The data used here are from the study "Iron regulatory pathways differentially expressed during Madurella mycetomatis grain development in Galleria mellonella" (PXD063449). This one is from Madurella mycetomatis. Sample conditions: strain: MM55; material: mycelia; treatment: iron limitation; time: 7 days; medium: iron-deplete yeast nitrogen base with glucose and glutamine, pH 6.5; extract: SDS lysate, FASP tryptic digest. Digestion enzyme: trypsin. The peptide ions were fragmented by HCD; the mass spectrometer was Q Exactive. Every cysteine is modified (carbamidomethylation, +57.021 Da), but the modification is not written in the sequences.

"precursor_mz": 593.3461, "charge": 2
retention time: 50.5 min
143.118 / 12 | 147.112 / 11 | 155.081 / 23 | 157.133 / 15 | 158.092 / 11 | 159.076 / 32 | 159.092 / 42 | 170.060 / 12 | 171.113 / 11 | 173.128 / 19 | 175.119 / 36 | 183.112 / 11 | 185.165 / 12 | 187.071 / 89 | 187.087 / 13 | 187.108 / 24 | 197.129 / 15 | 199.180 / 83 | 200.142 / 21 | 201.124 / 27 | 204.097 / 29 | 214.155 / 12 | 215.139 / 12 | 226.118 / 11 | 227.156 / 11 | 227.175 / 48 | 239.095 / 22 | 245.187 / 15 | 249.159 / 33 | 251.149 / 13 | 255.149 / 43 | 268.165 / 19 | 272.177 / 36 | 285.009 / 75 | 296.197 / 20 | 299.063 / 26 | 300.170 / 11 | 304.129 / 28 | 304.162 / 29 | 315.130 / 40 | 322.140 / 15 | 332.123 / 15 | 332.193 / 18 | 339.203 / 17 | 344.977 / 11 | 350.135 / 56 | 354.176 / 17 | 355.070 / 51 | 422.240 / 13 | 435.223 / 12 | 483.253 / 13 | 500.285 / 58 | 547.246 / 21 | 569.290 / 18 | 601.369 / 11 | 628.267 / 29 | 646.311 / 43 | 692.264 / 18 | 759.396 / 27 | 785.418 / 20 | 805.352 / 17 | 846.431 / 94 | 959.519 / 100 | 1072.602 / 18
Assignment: ILLSLVNEER
Confidence: near certain
Also possible: n/a
Chemical formula: C52H92N14O17
Monoisotopic mass: 1184.6765 Da
Precursor error: +1.0 ppm
Matched intensity: 29%
Bonds covered: 8 of 9
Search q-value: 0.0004
From protein: Mannosyl-oligosaccharide glucosidase (MMYC01_205534, A0A175W320)
Protein's organism: Madurella mycetomatis
Observed mass: 1184.678 Da
Annotated peaks: 158.092 (y1-NH3) | 175.119 (y1) | 199.180 (a2) | 227.175 (b2) | 304.162 (y2) | 547.246 (y4) | 646.311 (y5) | 759.396 (y6) | 846.431 (y7) | 959.519 (y8) | 1072.602 (y9)